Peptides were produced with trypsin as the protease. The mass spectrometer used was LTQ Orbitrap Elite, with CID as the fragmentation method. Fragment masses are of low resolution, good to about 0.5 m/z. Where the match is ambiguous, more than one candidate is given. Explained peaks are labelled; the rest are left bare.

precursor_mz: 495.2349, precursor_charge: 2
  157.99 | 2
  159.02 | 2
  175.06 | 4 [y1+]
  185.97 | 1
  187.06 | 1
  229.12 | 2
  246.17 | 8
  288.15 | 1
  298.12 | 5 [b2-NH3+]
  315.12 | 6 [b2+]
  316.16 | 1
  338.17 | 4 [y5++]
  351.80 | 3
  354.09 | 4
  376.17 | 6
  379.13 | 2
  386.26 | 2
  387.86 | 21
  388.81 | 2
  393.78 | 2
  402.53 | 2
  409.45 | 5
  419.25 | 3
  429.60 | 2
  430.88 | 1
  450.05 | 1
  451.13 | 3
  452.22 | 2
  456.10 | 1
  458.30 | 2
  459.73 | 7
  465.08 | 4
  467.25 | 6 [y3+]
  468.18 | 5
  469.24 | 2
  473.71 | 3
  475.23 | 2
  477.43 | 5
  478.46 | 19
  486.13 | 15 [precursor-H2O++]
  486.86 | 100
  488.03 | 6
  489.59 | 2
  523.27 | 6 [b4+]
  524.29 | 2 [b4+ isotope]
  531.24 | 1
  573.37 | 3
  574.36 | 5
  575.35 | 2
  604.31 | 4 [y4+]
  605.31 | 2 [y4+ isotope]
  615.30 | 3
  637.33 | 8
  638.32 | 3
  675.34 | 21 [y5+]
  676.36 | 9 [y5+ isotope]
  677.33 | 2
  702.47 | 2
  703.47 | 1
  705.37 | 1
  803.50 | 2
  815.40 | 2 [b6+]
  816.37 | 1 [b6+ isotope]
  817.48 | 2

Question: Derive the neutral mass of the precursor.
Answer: It is 988.455 Da, since (m/z − 1.00728) × 2 gives that value.

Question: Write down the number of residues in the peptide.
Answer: 7 residues.

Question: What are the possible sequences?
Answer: WQAHYER
P(correct): 0.99
Alternative assignments: none in contention

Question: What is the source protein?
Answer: fructose-bisphosphate aldolase (BAE27_13420, A0A1E7YJN3), residues 20 to 26; the same sequence is also encoded elsewhere (other genes: 1).

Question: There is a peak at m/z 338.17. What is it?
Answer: The ion at m/z 338.17 is y5++, corresponding to the last 5 residues (AHYER), charge 2+.